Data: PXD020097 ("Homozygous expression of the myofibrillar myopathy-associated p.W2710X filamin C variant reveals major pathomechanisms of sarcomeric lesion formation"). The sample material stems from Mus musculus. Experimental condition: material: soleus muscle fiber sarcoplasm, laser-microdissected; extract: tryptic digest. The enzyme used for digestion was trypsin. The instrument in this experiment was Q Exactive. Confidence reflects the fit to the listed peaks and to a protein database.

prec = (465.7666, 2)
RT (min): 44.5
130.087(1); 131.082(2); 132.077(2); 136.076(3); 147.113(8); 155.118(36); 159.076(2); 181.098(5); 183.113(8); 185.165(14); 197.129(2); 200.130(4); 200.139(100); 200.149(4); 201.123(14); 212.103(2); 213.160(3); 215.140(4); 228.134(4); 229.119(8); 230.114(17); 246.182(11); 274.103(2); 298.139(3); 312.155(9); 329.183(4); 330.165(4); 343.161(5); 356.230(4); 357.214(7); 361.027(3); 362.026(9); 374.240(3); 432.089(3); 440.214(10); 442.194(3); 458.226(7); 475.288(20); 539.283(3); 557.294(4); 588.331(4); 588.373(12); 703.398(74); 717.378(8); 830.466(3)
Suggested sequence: (+57.02)-GIDLTQVK
Match probability: 75%
Not ruled out: none close
Precursor neutral mass: 929.519 Da
Peak annotations: y1 147.113 | y2 246.182 | y3 374.240 | y4 475.288 | y5 588.373 | y6 703.398 | b2 228.134 | b3 343.161 | b5 557.294 | y1-17 130.087 | y3-18 356.230 | y3-17 357.214 | b5-18 539.283 | a2 200.139 | LT-18 internal 197.129 | ID-28 internal 201.123 | TQ-18 internal 212.103 | LT internal 215.140 | ID internal 229.119 | TQ internal 230.114 | DLT-18 internal 312.155 | TQV internal 329.183 | DLT internal 330.165 | DLTQ internal 458.226